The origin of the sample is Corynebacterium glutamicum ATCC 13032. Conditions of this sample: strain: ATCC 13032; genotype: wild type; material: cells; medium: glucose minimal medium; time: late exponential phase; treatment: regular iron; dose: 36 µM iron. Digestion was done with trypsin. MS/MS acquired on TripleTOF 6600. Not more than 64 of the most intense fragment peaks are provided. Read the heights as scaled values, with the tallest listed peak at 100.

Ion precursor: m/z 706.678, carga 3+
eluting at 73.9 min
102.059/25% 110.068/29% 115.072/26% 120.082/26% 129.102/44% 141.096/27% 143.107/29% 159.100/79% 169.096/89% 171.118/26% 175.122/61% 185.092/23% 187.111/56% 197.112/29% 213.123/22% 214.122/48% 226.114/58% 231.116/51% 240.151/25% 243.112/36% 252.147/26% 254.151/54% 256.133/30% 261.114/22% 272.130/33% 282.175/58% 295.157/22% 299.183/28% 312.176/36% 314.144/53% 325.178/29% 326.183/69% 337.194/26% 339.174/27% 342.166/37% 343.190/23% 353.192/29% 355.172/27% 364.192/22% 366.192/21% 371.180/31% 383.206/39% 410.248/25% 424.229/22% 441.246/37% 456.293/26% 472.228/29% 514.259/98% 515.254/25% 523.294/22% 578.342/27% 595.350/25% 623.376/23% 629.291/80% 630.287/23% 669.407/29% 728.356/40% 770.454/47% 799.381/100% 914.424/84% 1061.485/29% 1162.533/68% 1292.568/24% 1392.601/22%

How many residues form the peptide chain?
Peptide length = 19 residues.

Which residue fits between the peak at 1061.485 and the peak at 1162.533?
That is a gap of 101.048, so it matches threonine (T) (residue mass 101.048).

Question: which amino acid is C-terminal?
Arginine, symbol R.

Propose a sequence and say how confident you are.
{"VNQIGTLTETFDAVDMAHR": "confident, 99%"}

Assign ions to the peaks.
immonium F = 120.082 | y1 = 175.122 | b2 = 214.122 | y2-NH3 = 295.157 | y2 = 312.176 | y3-NH3 = 366.192 | y4 = 514.259 | y5 = 629.291 | y6 = 728.356 | y7 = 799.381 | y8 = 914.424 | y9 = 1061.485 | y10 = 1162.533 | y12 = 1392.601

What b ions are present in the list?
b2.